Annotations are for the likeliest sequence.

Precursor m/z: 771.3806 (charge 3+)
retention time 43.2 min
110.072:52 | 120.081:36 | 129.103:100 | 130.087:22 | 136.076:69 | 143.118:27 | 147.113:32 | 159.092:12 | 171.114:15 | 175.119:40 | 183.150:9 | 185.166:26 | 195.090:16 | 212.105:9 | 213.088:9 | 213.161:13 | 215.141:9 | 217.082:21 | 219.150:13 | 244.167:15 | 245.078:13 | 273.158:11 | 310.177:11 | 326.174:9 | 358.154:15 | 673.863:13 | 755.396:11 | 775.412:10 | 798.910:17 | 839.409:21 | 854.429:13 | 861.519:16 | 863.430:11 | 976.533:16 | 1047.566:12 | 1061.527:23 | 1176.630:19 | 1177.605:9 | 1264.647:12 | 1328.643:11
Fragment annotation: 175.119 [y1 +R] | 861.519 [y7] | 976.533 [y8 +D] | 1047.566 [y9 +A] | 1176.630 [y10 +E] | 673.863 [y12^2 +GL] | 755.396 [y13^2 +Y] | 798.910 [y14^2 +S] | 863.430 [y15^2 +E] | 245.078 [b2 +DE] | 854.429 [y15-18^2] | 217.082 [a2] | 110.072 [H immonium] | 136.076 [Y immonium]
Peptide: DEQTLESYGLEADHTVHLVR 0.99
Mass error: +5.1 ppm
Explained intensity: 39%
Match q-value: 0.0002
Order not fixed by the main ion series: D1-E2, Q3-L5, G9-L10, H14-V19

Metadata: Digestion: trypsin. Which fragmentation method? HCD.